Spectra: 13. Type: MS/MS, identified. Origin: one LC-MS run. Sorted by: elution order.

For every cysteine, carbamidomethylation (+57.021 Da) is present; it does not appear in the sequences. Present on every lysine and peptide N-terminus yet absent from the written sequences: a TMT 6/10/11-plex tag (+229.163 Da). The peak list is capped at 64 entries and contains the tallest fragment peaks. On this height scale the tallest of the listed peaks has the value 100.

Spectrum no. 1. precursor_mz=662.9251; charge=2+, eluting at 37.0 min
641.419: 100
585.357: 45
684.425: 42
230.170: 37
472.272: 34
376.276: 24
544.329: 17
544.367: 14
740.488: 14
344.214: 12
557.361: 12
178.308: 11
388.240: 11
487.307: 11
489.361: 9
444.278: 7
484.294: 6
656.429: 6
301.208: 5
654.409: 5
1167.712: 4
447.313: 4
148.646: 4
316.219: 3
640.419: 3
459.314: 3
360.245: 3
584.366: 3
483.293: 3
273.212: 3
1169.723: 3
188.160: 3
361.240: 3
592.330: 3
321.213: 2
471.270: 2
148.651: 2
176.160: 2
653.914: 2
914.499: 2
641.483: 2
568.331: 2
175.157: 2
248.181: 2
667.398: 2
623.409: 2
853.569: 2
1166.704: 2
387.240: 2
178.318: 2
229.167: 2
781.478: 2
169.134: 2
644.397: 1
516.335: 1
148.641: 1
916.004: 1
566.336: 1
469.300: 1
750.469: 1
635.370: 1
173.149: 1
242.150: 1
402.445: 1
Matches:
  NQIVPPAK [99%]
Peak identities: 376.276 -> y1; 447.313 -> y2; 544.367 -> y3; 641.419 -> y4; 321.213 -> y4^2; 740.488 -> y5; 853.569 -> y6; 344.214 -> b1; 472.272 -> b2; 585.357 -> b3; 684.425 -> b4; 781.478 -> b5; 623.409 -> y4-18; 568.331 -> b3-17; 667.398 -> b4-17; 316.219 -> a1; 444.278 -> a2; 557.361 -> a3; 656.429 -> a4; 653.914 -> parent-18^2; 654.409 -> parent-17^2; 242.150 -> internal QI; 230.170 -> intact tag

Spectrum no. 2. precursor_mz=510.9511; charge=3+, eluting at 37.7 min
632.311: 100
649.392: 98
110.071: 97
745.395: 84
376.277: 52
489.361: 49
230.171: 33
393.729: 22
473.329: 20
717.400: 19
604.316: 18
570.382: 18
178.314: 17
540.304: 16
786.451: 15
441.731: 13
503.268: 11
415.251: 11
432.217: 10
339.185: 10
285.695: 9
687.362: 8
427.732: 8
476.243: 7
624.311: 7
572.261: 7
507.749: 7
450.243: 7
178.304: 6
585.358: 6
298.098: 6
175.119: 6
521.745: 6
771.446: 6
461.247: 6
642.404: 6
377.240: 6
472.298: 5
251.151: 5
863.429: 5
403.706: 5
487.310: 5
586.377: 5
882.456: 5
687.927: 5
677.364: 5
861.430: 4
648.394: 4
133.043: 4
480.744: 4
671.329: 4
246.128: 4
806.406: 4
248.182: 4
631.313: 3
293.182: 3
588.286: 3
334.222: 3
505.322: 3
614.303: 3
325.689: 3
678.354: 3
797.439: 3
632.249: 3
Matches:
  DGTELHCLK [99%]
Peak identities: 376.277 -> y1; 489.361 -> y2; 649.392 -> y3; 786.451 -> y4; 393.729 -> y4^2; 503.268 -> b3; 632.311 -> b4; 745.395 -> b5; 882.456 -> b6; 441.731 -> b6^2; 521.745 -> b7^2; 614.303 -> b4-18; 604.316 -> a4; 717.400 -> a5; 251.151 -> internal LH; 298.098 -> internal HC; 110.071 -> imm. H; 133.043 -> imm. C(cam); 230.171 -> intact tag

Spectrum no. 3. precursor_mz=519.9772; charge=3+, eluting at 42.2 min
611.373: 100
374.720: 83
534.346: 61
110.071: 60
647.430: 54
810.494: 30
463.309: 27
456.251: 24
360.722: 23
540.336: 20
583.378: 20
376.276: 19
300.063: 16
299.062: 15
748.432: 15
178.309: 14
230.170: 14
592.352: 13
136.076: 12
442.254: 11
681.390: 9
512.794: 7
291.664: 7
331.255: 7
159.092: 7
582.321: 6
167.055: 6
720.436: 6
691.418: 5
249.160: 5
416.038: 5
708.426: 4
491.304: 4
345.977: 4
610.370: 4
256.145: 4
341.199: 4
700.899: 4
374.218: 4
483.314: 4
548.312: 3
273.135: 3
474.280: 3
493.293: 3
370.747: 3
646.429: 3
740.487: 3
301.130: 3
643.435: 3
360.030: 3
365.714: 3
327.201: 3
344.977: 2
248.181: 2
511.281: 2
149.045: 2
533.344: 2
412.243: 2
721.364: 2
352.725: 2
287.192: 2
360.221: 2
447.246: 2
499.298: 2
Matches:
  GPVGAHYLASK [99%]
Peak identities: 376.276 -> y1; 463.309 -> y2; 534.346 -> y3; 647.430 -> y4; 810.494 -> y5; 474.280 -> y6^2; 287.192 -> b1; 483.314 -> b3; 540.336 -> b4; 611.373 -> b5; 748.432 -> b6; 374.720 -> b6^2; 456.251 -> b7^2; 512.794 -> b8^2; 548.312 -> b9^2; 365.714 -> b6-18^2; 447.246 -> b7-18^2; 583.378 -> a5; 720.436 -> a6; 273.135 -> internal HY-28; 301.130 -> internal HY; 110.071 -> imm. H; 136.076 -> imm. Y; 230.170 -> intact tag

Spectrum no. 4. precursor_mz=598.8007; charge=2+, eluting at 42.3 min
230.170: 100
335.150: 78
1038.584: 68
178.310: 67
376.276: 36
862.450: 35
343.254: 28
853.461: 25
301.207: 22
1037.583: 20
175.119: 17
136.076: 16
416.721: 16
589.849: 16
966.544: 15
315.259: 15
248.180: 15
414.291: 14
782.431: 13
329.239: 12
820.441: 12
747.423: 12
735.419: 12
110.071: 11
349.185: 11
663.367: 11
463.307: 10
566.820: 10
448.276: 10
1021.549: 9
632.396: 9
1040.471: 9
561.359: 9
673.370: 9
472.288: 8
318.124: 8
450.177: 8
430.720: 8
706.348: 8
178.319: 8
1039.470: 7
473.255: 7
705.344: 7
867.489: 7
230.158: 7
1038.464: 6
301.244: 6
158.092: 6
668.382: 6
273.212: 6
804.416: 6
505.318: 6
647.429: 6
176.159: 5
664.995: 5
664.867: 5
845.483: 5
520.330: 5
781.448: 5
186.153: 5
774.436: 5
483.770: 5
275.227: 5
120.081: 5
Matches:
  AFLADDCR [99%]
Peak identities: 175.119 -> y1; 335.150 -> y2; 450.177 -> y3; 301.207 -> b1; 448.276 -> b2; 561.359 -> b3; 632.396 -> b4; 747.423 -> b5; 862.450 -> b6; 158.092 -> y1-17; 318.124 -> y2-17; 273.212 -> a1; 120.081 -> imm. F; 230.170 -> intact tag

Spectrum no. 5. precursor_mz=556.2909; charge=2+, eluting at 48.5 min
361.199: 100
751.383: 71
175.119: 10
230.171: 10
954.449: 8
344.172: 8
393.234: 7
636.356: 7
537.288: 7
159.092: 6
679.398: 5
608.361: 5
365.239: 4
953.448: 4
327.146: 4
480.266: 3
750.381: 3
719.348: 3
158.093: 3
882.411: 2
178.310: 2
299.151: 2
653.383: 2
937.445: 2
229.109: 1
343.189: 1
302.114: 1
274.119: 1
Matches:
  YSGVDWR [99%]
Peak identities: 175.119 -> y1; 361.199 -> y2; 719.348 -> y6; 393.234 -> b1; 480.266 -> b2; 537.288 -> b3; 636.356 -> b4; 751.383 -> b5; 158.093 -> y1-17; 343.189 -> y2-18; 344.172 -> y2-17; 365.239 -> a1; 608.361 -> a4; 274.119 -> internal DW-28; 302.114 -> internal DW; 159.092 -> imm. W; 230.171 -> intact tag

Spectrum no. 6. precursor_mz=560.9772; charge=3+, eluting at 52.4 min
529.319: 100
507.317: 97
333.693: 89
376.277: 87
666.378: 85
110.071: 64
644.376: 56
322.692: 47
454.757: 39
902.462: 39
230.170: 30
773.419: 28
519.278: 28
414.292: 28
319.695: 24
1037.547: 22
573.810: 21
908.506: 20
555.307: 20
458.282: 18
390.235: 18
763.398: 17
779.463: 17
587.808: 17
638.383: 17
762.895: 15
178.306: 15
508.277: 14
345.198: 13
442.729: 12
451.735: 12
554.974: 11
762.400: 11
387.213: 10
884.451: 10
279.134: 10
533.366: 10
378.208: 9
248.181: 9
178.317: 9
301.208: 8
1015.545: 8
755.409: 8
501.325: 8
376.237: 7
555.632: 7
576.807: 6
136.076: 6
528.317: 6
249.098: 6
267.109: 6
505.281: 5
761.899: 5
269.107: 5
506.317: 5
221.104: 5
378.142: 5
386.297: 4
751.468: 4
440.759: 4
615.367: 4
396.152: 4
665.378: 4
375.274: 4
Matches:
  DLAHIEEHMK [99%]
Peak identities: 376.277 -> y1; 507.317 -> y2; 644.376 -> y3; 322.692 -> y3^2; 773.419 -> y4; 387.213 -> y4^2; 902.462 -> y5; 451.735 -> y5^2; 1015.545 -> y6; 508.277 -> y6^2; 576.807 -> y7^2; 345.198 -> b1; 458.282 -> b2; 529.319 -> b3; 666.378 -> b4; 333.693 -> b4^2; 779.463 -> b5; 390.235 -> b5^2; 908.506 -> b6; 454.757 -> b6^2; 1037.547 -> b7; 519.278 -> b7^2; 587.808 -> b8^2; 755.409 -> y4-18; 378.208 -> y4-18^2; 884.451 -> y5-18; 442.729 -> y5-18^2; 501.325 -> a3; 638.383 -> a4; 751.468 -> a5; 554.974 -> parent-18^3; 555.307 -> parent-17^3; 249.098 -> internal EH-18; 267.109 -> internal EH; 269.107 -> internal HM; 378.142 -> internal EEH-18; 396.152 -> internal EEH; 110.071 -> imm. H; 230.170 -> intact tag

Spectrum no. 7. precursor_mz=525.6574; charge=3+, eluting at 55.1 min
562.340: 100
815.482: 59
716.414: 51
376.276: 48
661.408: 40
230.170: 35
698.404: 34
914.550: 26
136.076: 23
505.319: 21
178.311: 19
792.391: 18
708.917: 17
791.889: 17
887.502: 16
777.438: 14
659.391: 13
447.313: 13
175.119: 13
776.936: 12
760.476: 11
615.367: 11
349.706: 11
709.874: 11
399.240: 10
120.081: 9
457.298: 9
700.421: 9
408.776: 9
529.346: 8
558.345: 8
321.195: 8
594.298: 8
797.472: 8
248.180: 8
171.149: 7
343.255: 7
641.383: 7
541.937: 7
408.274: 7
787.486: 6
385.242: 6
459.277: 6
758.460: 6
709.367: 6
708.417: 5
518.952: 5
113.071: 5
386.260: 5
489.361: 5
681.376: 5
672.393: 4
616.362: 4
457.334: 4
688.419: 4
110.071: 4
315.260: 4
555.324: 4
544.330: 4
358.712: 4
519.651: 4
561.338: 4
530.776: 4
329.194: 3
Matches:
  INTGTVVVGEK [99%]
Peak identities: 376.276 -> y1; 505.319 -> y2; 562.340 -> y3; 661.408 -> y4; 760.476 -> y5; 343.255 -> b1; 457.298 -> b2; 558.345 -> b3; 615.367 -> b4; 716.414 -> b5; 815.482 -> b6; 914.550 -> b7; 544.330 -> y3-18; 698.404 -> b5-18; 797.472 -> b6-18; 315.260 -> a1; 688.419 -> a5; 787.486 -> a6; 519.651 -> parent-18^3; 230.170 -> intact tag

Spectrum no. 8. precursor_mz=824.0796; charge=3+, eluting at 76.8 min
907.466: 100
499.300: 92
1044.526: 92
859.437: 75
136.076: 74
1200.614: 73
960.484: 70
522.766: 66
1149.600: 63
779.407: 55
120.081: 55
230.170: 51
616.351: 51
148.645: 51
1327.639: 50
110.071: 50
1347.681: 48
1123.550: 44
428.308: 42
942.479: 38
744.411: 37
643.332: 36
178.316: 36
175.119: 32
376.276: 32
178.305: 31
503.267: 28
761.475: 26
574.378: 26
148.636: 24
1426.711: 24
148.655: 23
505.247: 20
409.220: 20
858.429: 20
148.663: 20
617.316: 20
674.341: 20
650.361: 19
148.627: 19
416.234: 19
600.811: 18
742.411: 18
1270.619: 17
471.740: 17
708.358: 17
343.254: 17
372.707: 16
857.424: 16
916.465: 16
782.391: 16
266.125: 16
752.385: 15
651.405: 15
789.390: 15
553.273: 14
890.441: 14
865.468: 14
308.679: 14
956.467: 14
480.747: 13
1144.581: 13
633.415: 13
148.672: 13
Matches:
  ADSLQDTYFGVHQEQLYAR [99%]
Peak identities: 175.119 -> y1; 409.220 -> y3; 650.361 -> y5; 779.407 -> y6; 907.466 -> y7; 1044.526 -> y8; 522.766 -> y8^2; 1200.614 -> y10; 600.811 -> y10^2; 1347.681 -> y11; 674.341 -> y11^2; 416.234 -> b2; 503.267 -> b3; 616.351 -> b4; 744.411 -> b5; 859.437 -> b6; 960.484 -> b7; 1123.550 -> b8; 1270.619 -> b9; 1327.639 -> b10; 1426.711 -> b11; 782.391 -> b12^2; 890.441 -> y7-17; 942.479 -> b7-18; 266.125 -> internal HQ; 110.071 -> imm. H; 120.081 -> imm. F; 136.076 -> imm. Y; 230.170 -> intact tag

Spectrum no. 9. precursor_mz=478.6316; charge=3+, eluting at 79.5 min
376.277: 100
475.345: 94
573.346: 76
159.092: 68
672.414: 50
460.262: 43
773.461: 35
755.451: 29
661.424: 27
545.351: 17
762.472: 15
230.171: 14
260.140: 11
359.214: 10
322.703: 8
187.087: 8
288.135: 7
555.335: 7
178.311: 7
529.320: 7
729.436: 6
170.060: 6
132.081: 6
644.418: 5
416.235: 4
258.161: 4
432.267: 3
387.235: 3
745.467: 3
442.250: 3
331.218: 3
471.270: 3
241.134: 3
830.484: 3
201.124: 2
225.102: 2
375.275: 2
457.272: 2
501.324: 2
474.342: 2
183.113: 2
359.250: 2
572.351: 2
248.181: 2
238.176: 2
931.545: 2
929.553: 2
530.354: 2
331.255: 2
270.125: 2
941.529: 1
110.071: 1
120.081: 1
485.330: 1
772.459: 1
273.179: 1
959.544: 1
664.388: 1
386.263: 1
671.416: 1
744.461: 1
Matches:
  ETIVTWVK [99%]
Peak identities: 376.277 -> y1; 475.345 -> y2; 238.176 -> y2^2; 661.424 -> y3; 331.218 -> y3^2; 762.472 -> y4; 359.214 -> b1; 460.262 -> b2; 573.346 -> b3; 672.414 -> b4; 773.461 -> b5; 959.544 -> b6; 359.250 -> y1-17; 322.703 -> y3-17^2; 744.461 -> y4-18; 442.250 -> b2-18; 555.335 -> b3-18; 755.451 -> b5-18; 941.529 -> b6-18; 432.267 -> a2; 545.351 -> a3; 644.418 -> a4; 745.467 -> a5; 931.545 -> a6; 183.113 -> internal VT-18; 201.124 -> internal VT; 260.140 -> internal TW-28; 270.125 -> internal TW-18; 288.135 -> internal TW; 159.092 -> imm. W; 230.171 -> intact tag

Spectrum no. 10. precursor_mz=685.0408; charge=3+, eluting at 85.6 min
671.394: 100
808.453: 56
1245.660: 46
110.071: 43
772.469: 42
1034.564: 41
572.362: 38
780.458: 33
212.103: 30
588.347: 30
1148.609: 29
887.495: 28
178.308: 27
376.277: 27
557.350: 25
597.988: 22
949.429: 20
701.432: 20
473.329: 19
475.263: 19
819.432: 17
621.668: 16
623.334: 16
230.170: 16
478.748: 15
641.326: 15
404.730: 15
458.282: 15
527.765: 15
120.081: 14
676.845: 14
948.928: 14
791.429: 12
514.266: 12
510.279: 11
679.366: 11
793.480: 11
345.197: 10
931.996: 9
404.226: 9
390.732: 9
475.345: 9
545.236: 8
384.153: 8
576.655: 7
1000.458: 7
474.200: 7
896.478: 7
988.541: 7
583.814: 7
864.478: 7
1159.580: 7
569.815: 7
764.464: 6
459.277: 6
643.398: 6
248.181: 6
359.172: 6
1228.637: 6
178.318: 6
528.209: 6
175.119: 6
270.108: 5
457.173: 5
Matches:
  DLVNHPNFDAIIAAGTR [99%]
Peak identities: 175.119 -> y1; 404.226 -> y4; 475.263 -> y5; 588.347 -> y6; 701.432 -> y7; 772.469 -> y8; 887.495 -> y9; 1034.564 -> y10; 1148.609 -> y11; 1245.660 -> y12; 623.334 -> y12^2; 345.197 -> b1; 458.282 -> b2; 557.350 -> b3; 671.394 -> b4; 808.453 -> b5; 404.730 -> b5^2; 510.279 -> b7^2; 583.814 -> b8^2; 641.326 -> b9^2; 676.845 -> b10^2; 1228.637 -> y12-17; 791.429 -> b5-17; 643.398 -> a4; 780.458 -> a5; 679.366 -> parent-17^3; 212.103 -> internal PN; 359.172 -> internal PNF; 474.200 -> internal PNFD; 545.236 -> internal PNFDA; 110.071 -> imm. H; 120.081 -> imm. F; 230.170 -> intact tag

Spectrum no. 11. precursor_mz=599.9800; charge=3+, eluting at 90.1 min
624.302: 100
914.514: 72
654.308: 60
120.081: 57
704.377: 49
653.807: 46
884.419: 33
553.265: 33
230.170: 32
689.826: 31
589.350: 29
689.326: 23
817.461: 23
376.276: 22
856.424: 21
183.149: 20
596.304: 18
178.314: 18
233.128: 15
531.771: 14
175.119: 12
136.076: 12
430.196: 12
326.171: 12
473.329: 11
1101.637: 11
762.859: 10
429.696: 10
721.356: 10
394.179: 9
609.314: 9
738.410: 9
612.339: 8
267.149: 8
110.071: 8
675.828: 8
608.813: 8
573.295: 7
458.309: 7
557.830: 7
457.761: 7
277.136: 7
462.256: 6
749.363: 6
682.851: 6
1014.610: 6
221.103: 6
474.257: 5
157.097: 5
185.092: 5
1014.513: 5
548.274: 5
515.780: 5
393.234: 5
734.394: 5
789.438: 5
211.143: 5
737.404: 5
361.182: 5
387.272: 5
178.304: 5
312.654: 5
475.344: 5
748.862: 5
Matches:
  YCAPYPIDMAIVR [99%]
Peak identities: 175.119 -> y1; 387.272 -> y3; 458.309 -> y4; 589.350 -> y5; 704.377 -> y6; 817.461 -> y7; 914.514 -> y8; 457.761 -> y8^2; 393.234 -> b1; 553.265 -> b2; 624.302 -> b3; 721.356 -> b4; 884.419 -> b5; 596.304 -> a3; 856.424 -> a5; 183.149 -> internal PI-28; 211.143 -> internal PI; 326.171 -> internal PID; 136.076 -> imm. Y; 230.170 -> intact tag

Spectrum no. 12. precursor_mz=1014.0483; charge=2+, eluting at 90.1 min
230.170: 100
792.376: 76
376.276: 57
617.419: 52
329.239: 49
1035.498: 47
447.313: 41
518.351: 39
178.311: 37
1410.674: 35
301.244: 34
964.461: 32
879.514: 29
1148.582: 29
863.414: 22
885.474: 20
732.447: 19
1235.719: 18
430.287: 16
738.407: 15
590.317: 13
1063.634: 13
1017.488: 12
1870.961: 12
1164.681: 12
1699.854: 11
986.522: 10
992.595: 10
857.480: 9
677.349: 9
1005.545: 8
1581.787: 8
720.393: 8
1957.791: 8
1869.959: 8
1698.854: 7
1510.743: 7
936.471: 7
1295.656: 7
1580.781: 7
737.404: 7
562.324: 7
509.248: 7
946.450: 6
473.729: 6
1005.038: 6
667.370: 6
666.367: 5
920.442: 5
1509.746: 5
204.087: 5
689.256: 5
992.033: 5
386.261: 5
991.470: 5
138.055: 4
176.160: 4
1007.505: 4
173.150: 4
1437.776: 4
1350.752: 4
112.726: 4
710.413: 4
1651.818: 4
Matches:
  VTCSDATAIFDVAAK [99%]
Peak identities: 376.276 -> y1; 447.313 -> y2; 518.351 -> y3; 617.419 -> y4; 732.447 -> y5; 879.514 -> y6; 992.595 -> y7; 1063.634 -> y8; 1164.681 -> y9; 1235.719 -> y10; 1350.752 -> y11; 1437.776 -> y12; 1698.854 -> y14; 329.239 -> b1; 430.287 -> b2; 590.317 -> b3; 677.349 -> b4; 792.376 -> b5; 863.414 -> b6; 964.461 -> b7; 1035.498 -> b8; 1148.582 -> b9; 1295.656 -> b10; 1410.674 -> b11; 1509.746 -> b12; 1580.781 -> b13; 1651.818 -> b14; 667.370 -> y11-17^2; 946.450 -> b7-18; 1017.488 -> b8-18; 301.244 -> a1; 562.324 -> a3; 936.471 -> a7; 1007.505 -> a8; 1005.038 -> parent-18^2; 230.170 -> intact tag; 1005.545 -> parent-18^2 iso1; 1510.743 -> b12 iso1; 1581.787 -> b13 iso1; 1699.854 -> y14 iso1

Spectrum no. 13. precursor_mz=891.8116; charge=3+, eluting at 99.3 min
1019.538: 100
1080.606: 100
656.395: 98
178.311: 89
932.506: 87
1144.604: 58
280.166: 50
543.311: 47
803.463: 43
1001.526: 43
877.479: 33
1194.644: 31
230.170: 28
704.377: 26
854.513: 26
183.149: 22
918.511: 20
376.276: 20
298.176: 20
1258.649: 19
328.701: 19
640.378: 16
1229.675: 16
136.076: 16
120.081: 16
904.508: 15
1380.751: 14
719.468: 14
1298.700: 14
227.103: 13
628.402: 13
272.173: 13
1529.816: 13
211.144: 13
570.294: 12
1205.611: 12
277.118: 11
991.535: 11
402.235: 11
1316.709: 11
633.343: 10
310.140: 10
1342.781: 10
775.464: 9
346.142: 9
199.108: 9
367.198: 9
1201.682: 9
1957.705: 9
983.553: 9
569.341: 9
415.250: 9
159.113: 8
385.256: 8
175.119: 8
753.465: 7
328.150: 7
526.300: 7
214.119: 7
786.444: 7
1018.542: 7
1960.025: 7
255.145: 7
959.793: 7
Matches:
  GQQIFESPISVNPETIATM(+15.99)LPR [99%]
Peak identities: 175.119 -> y1; 272.173 -> y2; 385.256 -> y3; 633.343 -> y5; 704.377 -> y6; 918.511 -> y8; 1144.604 -> y10; 1258.649 -> y11; 415.250 -> b2; 543.311 -> b3; 656.395 -> b4; 803.463 -> b5; 932.506 -> b6; 1019.538 -> b7; 1229.675 -> b9; 1316.709 -> b10; 1529.816 -> b12; 255.145 -> y2-17; 569.341 -> y5-64; 640.378 -> y6-64; 753.465 -> y7-64; 854.513 -> y8-64; 983.553 -> y9-64; 1080.606 -> y10-64; 1194.644 -> y11-64; 1380.751 -> y13-64; 786.444 -> b5-17; 1001.526 -> b7-18; 1298.700 -> b10-18; 628.402 -> a4; 775.464 -> a5; 904.508 -> a6; 1201.682 -> a9; 183.149 -> internal PI-28; 199.108 -> internal PE-28; 211.144 -> internal PI; 214.119 -> internal VN; 227.103 -> internal PE; 277.118 -> internal FE; 280.166 -> internal SPI-18; 298.176 -> internal SPI; 310.140 -> internal PET-18; 328.150 -> internal PET; 120.081 -> imm. F; 230.170 -> intact tag

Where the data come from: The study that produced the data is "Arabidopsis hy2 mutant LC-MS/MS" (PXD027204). Derived from Arabidopsis thaliana. The study asks how the phytochromobilin synthase gene HY2 takes part in the salt stress response of Arabidopsis. Seedlings of wild type (Col-4) and the hy2 mutant were treated with 200 mM NaCl or water (mock) for 5 h. Proteins were compared by TMT6-labelled quantitative proteomics with peptide pre-fractionation. Conditions of this sample: strain: Col-4; material: seedlings; genotype: wild type; medium: half-strength Murashige and Skoog, 1% sucrose, agar; fraction: 5. Digestion of the proteins employed trypsin. Fragmentation: HCD; instrument: Orbitrap Fusion Lumos.